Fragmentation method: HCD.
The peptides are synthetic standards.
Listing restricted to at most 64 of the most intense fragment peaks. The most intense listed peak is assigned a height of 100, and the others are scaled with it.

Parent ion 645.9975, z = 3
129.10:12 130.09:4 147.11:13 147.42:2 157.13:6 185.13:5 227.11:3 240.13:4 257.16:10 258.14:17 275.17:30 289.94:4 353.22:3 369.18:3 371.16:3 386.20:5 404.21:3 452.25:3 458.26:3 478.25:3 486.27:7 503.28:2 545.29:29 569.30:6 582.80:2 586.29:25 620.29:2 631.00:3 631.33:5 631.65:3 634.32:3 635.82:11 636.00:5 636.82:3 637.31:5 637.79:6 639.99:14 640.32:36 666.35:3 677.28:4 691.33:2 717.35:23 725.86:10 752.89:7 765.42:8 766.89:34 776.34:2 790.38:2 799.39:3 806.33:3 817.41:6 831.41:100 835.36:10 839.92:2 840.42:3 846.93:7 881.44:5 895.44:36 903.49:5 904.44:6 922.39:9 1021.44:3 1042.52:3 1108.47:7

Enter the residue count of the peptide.
16 amino acid residues.

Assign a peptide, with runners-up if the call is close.
SRIESPERTDVYVEQK [confident]

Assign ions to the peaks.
{"129.10": "y1-H2O", "130.09": "y1-NH3", "147.11": "y1", "227.11": "b2-NH3", "257.16": "y2-H2O", "258.14": "y2-NH3", "275.17": "y2", "386.20": "y3-H2O", "404.21": "y3", "478.25": "b8^2", "486.27": "b4", "503.28": "y4", "569.30": "y9^2", "586.29": "b10^2", "635.82": "b11^2", "639.99": "precursor-H2O^3", "640.32": "precursor-NH3^3", "666.35": "y5", "717.35": "b12^2", "725.86": "y12^2", "765.42": "y6", "766.89": "b13^2", "790.38": "y13^2", "799.39": "b7", "831.41": "b14^2", "846.93": "y14^2", "895.44": "b15^2"}

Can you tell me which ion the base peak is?
m/z 831.41 is b14^2: the first 14 residues (SRIESPERTDVYVE), charge 2+.

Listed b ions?
b4, b7, b8, b10, b11, b12, b13, b14 and b15.